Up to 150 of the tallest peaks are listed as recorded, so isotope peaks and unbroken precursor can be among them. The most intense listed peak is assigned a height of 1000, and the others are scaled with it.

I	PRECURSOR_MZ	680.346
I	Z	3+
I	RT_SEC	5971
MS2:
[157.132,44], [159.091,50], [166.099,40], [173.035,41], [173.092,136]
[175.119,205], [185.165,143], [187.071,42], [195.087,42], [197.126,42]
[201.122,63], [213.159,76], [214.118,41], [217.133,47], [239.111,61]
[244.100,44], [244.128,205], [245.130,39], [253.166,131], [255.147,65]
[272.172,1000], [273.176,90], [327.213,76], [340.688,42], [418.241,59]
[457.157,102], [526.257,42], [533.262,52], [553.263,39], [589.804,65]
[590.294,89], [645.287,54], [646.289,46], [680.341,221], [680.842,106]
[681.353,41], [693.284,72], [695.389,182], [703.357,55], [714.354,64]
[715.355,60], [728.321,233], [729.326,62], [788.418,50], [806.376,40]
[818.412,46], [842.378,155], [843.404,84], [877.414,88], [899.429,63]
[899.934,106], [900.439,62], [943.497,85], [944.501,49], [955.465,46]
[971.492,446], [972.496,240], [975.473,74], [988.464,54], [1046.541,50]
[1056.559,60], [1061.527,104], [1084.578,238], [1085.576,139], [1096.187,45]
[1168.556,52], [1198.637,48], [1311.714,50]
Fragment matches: 175.119 y1 +R | 272.172 y2 +P | 728.321 y6 | 842.378 y7 +N | 955.465 y8 +I | 327.213 b2 +[Carbamidomethyl]-LR | 695.389 b6 | 971.492 b8 +FE | 1084.578 b9 +L | 1311.714 b11 +IN | 255.147 y2-NH3 | 526.257 y9-NH3++ | 590.294 y10-H2O++ | 818.412 b14-NH3++ | 943.497 a8 | 680.341 p+++ | 457.157 PEDD internal | 645.287 PGVDFE internal | 273.176 y2 M+1 | 646.289 PGVDFE internal M+1 | 729.326 y6 M+1 | 944.501 a8 M+1 | 972.496 b8 M+1 | 1085.576 b9 M+1
Best candidate: [Carbamidomethyl]-LRPGVDFELINPEDDPR (0.35) / LRPGVD[Carbamidomethyl]FELINPEDDPR (0.20) / none of these (0.45)

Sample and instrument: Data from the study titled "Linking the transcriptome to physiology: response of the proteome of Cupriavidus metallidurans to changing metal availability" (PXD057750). The sample under study is from Cupriavidus metallidurans CH34. Sample conditions: medium: Tris-buffered mineral salt medium with sodium gluconate. The sample was digested using trypsin. Fragmentation was carried out by HCD, with Orbitrap Exploris 480 as the instrument.